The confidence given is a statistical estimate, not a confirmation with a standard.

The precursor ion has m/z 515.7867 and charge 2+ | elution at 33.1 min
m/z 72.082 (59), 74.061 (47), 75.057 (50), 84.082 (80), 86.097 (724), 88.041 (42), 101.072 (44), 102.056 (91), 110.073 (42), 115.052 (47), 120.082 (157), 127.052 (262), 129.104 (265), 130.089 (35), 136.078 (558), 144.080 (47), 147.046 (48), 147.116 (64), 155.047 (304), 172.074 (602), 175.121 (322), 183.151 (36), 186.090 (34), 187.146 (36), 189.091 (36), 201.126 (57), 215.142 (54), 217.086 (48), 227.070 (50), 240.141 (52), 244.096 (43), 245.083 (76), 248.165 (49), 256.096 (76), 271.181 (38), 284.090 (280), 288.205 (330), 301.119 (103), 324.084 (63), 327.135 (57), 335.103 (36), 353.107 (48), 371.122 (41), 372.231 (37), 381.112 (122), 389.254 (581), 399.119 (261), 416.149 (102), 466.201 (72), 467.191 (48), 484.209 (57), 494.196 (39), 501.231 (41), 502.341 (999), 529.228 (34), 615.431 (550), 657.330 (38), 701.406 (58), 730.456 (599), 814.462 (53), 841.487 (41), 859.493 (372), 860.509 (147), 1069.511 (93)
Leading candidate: GNEDIITLR (prob. 99%)
Mods: none
Molecular formula: C43H75N13O16
Calculated monoisotopic mass: 1029.5455 Da
Precursor error: +13.0 ppm
Matched intensity: 67%
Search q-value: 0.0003
Protein match: Proliferating cell nuclear antigen (PCNA, P12004)
Observed mass: 1029.559 Da
Termini: one end was not made by the enzyme
Order not fixed by the main ion series: G1-N2
Fragment matches:
* 175.121 = y1
* 288.205 = y2
* 389.254 = y3
* 502.341 = y4
* 615.431 = y5
* 730.456 = y6
* 859.493 = y7
* 172.074 = b2
* 301.119 = b3
* 416.149 = b4
* 529.228 = b5
* 271.181 = y2-NH3
* 372.231 = y3-NH3
* 841.487 = y7-H2O
* 155.047 = b2-NH3
* 284.090 = b3-NH3
* 399.119 = b4-NH3
* 144.080 = a2
* 187.146 = int(IT-CO)
* 215.142 = int(IT)
* 244.096 = int(NE)
* 74.061 = immonium T
* 86.097 = immonium L/I
* 88.041 = immonium D
* 102.056 = immonium E

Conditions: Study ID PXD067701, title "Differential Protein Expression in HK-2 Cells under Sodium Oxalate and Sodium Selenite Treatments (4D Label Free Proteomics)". The material is from Homo sapiens. Sample details: strain: HK-2; material: cells. Proteins were cut into peptides with trypsin. MS/MS on Q Exactive, fragmentation by HCD.